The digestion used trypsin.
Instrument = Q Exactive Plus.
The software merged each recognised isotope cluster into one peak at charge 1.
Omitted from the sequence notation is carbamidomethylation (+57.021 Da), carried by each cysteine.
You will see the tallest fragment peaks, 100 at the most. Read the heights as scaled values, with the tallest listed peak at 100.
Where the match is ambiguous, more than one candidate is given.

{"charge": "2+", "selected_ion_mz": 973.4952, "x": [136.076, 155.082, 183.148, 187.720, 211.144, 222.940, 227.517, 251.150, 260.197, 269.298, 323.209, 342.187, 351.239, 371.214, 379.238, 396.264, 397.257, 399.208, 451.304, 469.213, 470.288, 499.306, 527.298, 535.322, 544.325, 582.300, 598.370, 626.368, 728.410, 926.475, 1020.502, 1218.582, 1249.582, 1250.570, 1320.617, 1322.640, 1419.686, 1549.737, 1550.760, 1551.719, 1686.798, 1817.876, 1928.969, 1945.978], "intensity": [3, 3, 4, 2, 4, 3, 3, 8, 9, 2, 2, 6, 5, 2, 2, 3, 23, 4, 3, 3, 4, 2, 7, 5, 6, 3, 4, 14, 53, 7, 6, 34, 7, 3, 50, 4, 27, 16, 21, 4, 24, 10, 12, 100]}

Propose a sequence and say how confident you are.
KGPLMVANDYEPSFHLK [near certain, 99%]

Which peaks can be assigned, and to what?
1945.98,precursor
728.41,y6
1320.62,y11
1218.58,b11
1419.69,y12
1686.80,b15
397.26,y3
1549.74,b14
626.37,b6
1817.88,y16
260.20,y2
251.15,int. HL
1249.58,y10
527.30,b5
926.48,b9
342.19,int. PLM
1020.50,y8
544.33,y4
183.15,int. PL-CO
211.14,int. PL
598.37,a6
399.21,int. GPLM
136.08,imm Y
396.26,b4
155.08,int. GP
582.30,int. PSFHL
499.31,a5
379.24,b4-NH3

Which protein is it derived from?
Putative 2-hydroxy-3-oxopropionate reductase (garR, A0A060HIX3), residues 231 to 247.